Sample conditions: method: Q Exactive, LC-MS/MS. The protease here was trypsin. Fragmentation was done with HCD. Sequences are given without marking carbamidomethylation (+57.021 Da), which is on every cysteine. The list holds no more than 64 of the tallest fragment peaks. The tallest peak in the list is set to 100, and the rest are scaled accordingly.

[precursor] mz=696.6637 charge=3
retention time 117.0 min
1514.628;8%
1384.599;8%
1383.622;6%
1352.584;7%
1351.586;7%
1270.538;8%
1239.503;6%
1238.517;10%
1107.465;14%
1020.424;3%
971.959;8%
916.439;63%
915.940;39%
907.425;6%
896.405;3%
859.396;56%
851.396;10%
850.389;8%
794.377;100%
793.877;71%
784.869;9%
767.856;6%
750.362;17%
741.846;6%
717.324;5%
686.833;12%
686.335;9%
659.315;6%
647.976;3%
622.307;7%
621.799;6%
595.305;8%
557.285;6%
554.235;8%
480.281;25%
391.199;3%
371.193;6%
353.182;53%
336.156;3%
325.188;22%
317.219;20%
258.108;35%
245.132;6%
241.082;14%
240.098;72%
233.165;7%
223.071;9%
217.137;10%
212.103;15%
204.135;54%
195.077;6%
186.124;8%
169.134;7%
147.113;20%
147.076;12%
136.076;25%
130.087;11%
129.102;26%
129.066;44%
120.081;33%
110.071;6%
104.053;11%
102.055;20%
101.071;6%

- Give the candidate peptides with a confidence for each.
  EQLMSQEERSFQDYLGK - near certain, 99%

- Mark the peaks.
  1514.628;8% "none"
1384.599;8% "none"
1383.622;6% "none"
1352.584;7% "none"
1351.586;7% "none"
1270.538;8% "none"
1239.503;6% "none"
1238.517;10% "none"
1107.465;14% "none"
1020.424;3% "none"
971.959;8% "none"
916.439;63% "y15^2 isotope"
915.940;39% "y15^2"
907.425;6% "y15-17^2"
896.405;3% "none"
859.396;56% "y14^2"
851.396;10% "none"
850.389;8% "y14-18^2"
794.377;100% "y13^2 isotope"
793.877;71% "y13^2"
784.869;9% "y13-18^2"
767.856;6% "none"
750.362;17% "y12^2"
741.846;6% "y12-17^2"
717.324;5% "b6"
686.833;12% "y11^2 isotope"
686.335;9% "y11^2"
659.315;6% "none"
647.976;3% "none"
622.307;7% "none"
621.799;6% "none"
595.305;8% "y5"
557.285;6% "y9^2"
554.235;8% "none"
480.281;25% "y4"
391.199;3% "none"
371.193;6% "b3"
353.182;53% "b3-18"
336.156;3% "none"
325.188;22% "none"
317.219;20% "y3"
258.108;35% "b2"
245.132;6% "int LM"
241.082;14% "b2-17"
240.098;72% "b2-18"
233.165;7% "none"
223.071;9% "none"
217.137;10% "int LM-28"
212.103;15% "none"
204.135;54% "y2"
195.077;6% "none"
186.124;8% "y2-18"
169.134;7% "none"
147.113;20% "y1"
147.076;12% "none"
136.076;25% "immonium Y"
130.087;11% "y1-17"
129.102;26% "y1-18"
129.066;44% "none"
120.081;33% "immonium F"
110.071;6% "none"
104.053;11% "immonium M"
102.055;20% "a1"
101.071;6% "immonium Q"

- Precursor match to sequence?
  +3.0 ppm, based on a calculated m/z of 696.6616.

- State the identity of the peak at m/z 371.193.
  m/z 371.193: b3, the first 3 residues (EQL), charge 1+.

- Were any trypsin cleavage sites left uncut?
  1, C-terminal to R9.